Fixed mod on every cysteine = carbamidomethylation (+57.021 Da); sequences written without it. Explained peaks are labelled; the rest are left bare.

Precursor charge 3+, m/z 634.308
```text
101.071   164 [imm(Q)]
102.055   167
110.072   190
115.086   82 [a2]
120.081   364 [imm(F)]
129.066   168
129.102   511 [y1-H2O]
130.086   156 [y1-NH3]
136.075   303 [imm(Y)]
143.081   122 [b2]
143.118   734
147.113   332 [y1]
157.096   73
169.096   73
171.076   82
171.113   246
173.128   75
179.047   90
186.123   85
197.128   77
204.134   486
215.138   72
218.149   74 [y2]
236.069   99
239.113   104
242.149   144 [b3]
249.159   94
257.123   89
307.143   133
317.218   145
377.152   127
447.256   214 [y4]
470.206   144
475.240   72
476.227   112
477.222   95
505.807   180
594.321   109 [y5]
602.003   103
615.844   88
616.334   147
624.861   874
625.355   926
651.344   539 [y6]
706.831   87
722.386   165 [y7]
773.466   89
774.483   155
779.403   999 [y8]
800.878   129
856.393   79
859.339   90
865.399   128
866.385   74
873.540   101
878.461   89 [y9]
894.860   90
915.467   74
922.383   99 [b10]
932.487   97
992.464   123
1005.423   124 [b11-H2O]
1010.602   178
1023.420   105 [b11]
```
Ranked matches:
1) AAVNGYSGSDTVGAGFTQAK (confident)
Mods: none
Chemical formula: C81H125N23O30
Theoretical neutral mass: 1899.8963 Da
Protein match: Heat shock 70 kDa protein 12A (HSPA12A, O43301)
Protein's organism: Homo sapiens
Measured neutral mass: 1899.902 Da
Residues whose order the peaks leave open: N4-D10, T17-Q18

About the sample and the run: Organism(s): Homo sapiens. Conditions of this sample: material: brain; extract: sarkosyl-insoluble fraction; method: label-free LC-MS/MS, Q Exactive Plus. Enzyme used for proteolysis: trypsin. Precursors were fragmented using HCD.